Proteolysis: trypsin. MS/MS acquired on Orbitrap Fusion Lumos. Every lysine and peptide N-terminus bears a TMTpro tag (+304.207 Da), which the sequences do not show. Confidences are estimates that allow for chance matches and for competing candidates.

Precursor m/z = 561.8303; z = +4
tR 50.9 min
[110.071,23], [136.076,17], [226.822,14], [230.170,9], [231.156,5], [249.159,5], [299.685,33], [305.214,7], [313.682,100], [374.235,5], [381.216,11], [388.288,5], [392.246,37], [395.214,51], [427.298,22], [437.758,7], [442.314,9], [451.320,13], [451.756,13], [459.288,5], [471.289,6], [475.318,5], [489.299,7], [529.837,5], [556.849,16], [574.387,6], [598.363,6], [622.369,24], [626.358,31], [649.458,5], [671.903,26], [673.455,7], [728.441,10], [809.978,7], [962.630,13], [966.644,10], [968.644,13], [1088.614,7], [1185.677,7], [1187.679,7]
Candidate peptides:
* SPHYIVMNDKK: 0.99
Chemical formula: C83[13C]21H169N19[15N]6O26S
Residues the ladder does not order: N8-D9
Marked peaks:
[110.071,23] "Imm-H", [136.076,17] "Imm-Y", [226.822,14] "?", [230.170,9] "?", [231.156,5] "?", [249.159,5] "?", [299.685,33] "?", [305.214,7] "intact tag", [313.682,100] "b3²⁺", [374.235,5] "?", [381.216,11] "?", [388.288,5] "?", [392.246,37] "b1", [395.214,51] "b4²⁺", [427.298,22] "?", [437.758,7] "?", [442.314,9] "y2²⁺", [451.320,13] "y1", [451.756,13] "b5²⁺", [459.288,5] "?", [471.289,6] "b2-H2O", [475.318,5] "?", [489.299,7] "b2", [529.837,5] "?", [556.849,16] "y4²⁺", [574.387,6] "?", [598.363,6] "a3", [622.369,24] "y5²⁺", [626.358,31] "b3", [649.458,5] "?", [671.903,26] "y6²⁺", [673.455,7] "?", [728.441,10] "y7²⁺", [809.978,7] "y8²⁺", [962.630,13] "?", [966.644,10] "?", [968.644,13] "?", [1088.614,7] "?", [1185.677,7] "?", [1187.679,7] "?"